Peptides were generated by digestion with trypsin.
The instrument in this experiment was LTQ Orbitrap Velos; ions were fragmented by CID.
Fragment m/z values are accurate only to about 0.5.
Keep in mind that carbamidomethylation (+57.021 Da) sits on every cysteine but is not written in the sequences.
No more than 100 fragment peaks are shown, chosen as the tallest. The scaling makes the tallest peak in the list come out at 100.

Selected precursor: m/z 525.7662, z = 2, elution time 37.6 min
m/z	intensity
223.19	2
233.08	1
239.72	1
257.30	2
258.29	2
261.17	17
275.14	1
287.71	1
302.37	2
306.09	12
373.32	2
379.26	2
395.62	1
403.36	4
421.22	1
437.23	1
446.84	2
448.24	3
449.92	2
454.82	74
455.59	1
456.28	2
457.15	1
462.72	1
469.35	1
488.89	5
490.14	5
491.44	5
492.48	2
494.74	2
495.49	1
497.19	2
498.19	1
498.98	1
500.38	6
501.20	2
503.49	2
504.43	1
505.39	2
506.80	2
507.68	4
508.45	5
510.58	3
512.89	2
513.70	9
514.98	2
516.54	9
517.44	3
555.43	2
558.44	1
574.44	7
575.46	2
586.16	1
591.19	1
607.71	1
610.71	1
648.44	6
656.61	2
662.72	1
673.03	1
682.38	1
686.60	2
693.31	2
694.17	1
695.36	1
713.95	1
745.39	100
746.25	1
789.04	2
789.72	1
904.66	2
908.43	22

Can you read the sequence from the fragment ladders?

The precursor at m/z 525.7662 with charge 2+ has a neutral mass of 1049.518 Da.

y ladder as read from the C-terminus, with water plus a proton (19.018) as the base:
y 448.24: +429.22 = unidentified residues
y 648.44: +200.20 = a gap (could be A + E, or L/I + S, or T + V, in either order)
y 745.39: +96.95 = P
y 908.43: +163.04 = Y
Subtracting the last y ion from MH+: 142.10 = possibly A + A

b ions, from the N-terminus, starting at a proton (1.007):
b 306.09: +305.08 = unidentified residues
b 403.36: +97.27 = P
b 490.14: +86.78 = S

Between the cleavages of b 490.14 and y 448.24, by the precursor mass: 113.15 = L/I

Putting the steps together: <gap 142.10>YPSL<gap 429.22>. This is not a full sequence. L is written for L/I.

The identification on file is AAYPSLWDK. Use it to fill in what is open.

AA weighs 142.074, for the gap of 142.10.
WDK weighs 429.201, for the gap of 429.22.
Calculated mass 1049.518 Da; observed 1049.518 Da.

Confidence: near certain, 98%
Fragment ions:
306.09 → b3
403.36 → b4
448.24 → y3
454.82 → y7++
490.14 → b5
516.54 → prec-H2O++
648.44 → y5
745.39 → y6
746.25 → y6 isotope
908.43 → y7